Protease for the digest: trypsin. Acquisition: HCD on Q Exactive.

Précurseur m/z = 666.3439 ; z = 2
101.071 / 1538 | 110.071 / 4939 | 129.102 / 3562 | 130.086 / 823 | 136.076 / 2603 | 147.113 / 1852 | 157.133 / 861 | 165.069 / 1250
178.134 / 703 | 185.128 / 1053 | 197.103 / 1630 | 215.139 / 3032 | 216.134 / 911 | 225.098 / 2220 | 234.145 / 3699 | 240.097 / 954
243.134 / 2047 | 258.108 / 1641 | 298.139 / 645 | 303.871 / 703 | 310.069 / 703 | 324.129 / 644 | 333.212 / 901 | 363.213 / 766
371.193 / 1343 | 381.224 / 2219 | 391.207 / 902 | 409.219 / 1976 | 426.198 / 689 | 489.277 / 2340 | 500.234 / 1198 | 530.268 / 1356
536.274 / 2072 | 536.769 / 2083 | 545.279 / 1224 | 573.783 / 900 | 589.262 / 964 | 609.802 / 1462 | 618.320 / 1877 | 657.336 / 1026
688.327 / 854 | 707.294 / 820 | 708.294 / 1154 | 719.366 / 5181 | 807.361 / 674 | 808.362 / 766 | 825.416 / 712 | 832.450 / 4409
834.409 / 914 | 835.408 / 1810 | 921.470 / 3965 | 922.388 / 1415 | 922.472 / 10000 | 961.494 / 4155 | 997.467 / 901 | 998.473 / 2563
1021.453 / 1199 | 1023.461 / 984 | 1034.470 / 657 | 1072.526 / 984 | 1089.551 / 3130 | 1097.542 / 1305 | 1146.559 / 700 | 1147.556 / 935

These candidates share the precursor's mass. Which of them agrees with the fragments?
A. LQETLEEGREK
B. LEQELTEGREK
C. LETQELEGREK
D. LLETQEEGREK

B, i.e. LEQELTEGREK. The b and y ion matches total 6 for A, 12 for B, 7 for C and 4 for D.

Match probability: 99%
Assignments:
| m/z | ion |
|---|---|
| 147.113 | y1 |
| 489.277 | y4 |
| 618.320 | y5 |
| 719.366 | y6 |
| 832.450 | y7 |
| 961.494 | y8 |
| 1089.551 | y9 |
| 545.279 | y9^2 |
| 609.802 | y10^2 |
| 243.134 | b2 |
| 371.193 | b3 |
| 500.234 | b4 |
| 129.102 | y1-H2O |
| 130.086 | y1-NH3 |
| 1072.526 | y9-NH3 |
| 536.274 | y9-H2O^2 |
| 536.769 | y9-NH3^2 |
| 215.139 | a2 |
| 657.336 | precursor-H2O^2 |
| 101.071 | Q immonium |